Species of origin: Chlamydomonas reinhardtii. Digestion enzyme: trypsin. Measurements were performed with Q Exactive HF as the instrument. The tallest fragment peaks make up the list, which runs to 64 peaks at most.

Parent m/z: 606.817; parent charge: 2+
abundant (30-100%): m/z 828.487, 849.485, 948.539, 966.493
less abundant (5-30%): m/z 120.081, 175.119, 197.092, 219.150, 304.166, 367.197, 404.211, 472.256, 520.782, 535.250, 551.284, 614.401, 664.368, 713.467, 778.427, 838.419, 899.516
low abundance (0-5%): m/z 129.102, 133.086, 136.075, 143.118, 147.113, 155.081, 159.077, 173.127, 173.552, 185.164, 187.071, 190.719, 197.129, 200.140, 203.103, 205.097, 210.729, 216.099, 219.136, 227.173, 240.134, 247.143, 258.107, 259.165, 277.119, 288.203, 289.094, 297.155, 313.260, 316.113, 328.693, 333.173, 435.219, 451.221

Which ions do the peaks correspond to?
147.11 [y1] | 333.17 [y3] | 404.21 [y4] | 551.28 [y5] | 664.37 [y6] | 838.42 [y8] | 966.49 [y10] | 247.14 [b2] | 304.17 [b3] | 129.10 [y1-18] | 367.20 [y7-18^2] | 219.15 [a2] | 216.10 [internal-GAS] | 258.11 [internal-AAD] | 120.08 [imm. F]

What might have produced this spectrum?
VFGASSLFAADK, very strong, 99%

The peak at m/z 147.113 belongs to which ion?
At m/z 147.113 the ion is y1, which denotes the last residue (K), charge 1+.

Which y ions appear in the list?
y1, y3, y4, y5, y6, y8 and y10.

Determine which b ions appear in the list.
b2 and b3.